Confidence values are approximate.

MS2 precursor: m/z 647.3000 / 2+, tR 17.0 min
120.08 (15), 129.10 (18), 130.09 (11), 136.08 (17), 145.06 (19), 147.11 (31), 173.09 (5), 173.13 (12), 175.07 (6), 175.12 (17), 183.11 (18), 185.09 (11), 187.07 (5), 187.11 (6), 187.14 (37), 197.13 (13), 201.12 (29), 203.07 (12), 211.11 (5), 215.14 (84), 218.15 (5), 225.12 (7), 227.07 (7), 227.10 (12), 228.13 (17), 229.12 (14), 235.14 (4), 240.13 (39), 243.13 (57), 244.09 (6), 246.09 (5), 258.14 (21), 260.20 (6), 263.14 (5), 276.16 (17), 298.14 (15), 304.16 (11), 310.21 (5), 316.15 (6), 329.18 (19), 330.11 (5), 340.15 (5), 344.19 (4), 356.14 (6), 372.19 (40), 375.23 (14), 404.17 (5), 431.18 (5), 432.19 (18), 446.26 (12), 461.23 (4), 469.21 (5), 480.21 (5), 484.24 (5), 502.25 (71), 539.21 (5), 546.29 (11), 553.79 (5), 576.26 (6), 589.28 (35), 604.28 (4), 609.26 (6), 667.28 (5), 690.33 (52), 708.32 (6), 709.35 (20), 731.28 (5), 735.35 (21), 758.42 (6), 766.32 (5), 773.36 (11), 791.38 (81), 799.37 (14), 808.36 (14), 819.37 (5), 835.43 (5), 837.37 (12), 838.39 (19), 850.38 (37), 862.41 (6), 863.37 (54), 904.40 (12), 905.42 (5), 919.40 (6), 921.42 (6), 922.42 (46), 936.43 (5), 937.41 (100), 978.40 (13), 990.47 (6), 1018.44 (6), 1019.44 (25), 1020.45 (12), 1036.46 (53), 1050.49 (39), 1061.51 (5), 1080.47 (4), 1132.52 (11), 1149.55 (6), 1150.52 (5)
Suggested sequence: [Carbamyl]-TLNMTTSPEEK, 0.99
Chemical formula: C52H88N14O22S
Calculated mass: 1292.5918 Da
Precursor error: -4.9 ppm
Matched intensity: 38%
Protein match: GMP synthase [glutamine-hydrolyzing] (GMPS, P49915)
Location: 326-336
Species: Homo sapiens
Stretches of unproven order: P8-E9
Fragment ions: 147.11 [y1] | 276.16 [y2] | 502.25 [y4] | 589.28 [y5] | 690.33 [y6] | 791.38 [y7] | 922.42 [y8] | 1036.46 [y9] | 1149.55 [y10] | 145.06 [b1] | 258.14 [b2] | 372.19 [b3] | 604.28 [b5] | 1018.44 [b9] | 129.10 [y1-H2O] | 130.09 [y1-NH3] | 484.24 [y4-H2O] | 773.36 [y7-H2O] | 904.40 [y8-H2O] | 1019.44 [y9-NH3] | 1132.52 [y10-NH3] | 240.13 [b2-H2O] | 344.19 [a3] | 356.14 [PEE internal]

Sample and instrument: The sample was prepared from Homo sapiens. Experimental condition: run type: fraction series; strain: HEK293; material: cells; fraction: 03. The peptides result from digestion with trypsin. The method of fragmentation was HCD.